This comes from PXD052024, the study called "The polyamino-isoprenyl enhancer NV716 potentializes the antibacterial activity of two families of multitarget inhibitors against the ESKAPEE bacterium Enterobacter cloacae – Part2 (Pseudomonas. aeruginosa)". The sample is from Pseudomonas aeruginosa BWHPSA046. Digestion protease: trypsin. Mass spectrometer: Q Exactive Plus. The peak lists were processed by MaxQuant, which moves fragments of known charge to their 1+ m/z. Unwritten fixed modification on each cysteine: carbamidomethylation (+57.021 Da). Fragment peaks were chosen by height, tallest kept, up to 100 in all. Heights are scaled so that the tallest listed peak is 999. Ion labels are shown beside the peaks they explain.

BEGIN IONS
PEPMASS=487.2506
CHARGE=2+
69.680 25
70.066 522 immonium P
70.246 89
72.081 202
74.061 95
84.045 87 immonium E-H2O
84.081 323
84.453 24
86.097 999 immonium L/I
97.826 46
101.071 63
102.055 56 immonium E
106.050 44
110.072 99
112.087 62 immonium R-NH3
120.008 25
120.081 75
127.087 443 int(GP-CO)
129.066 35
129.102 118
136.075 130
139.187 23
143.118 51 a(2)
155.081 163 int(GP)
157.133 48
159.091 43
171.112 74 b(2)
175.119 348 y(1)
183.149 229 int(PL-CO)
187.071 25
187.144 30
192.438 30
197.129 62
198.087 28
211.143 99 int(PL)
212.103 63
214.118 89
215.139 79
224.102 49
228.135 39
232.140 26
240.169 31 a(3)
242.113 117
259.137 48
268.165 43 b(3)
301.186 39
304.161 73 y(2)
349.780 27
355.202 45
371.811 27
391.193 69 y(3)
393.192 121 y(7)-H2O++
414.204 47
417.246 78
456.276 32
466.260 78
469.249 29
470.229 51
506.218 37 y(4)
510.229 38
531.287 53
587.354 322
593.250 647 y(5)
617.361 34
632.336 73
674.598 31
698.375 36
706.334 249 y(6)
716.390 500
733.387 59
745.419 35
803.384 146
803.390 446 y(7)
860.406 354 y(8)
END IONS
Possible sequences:
* IGPLSDSER (prob. 0.99)
PTMs: none
Error: -1.0 ppm
Matched intensity: 57%
Bonds covered: 8 of 8
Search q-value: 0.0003
Order not fixed by the main ion series: none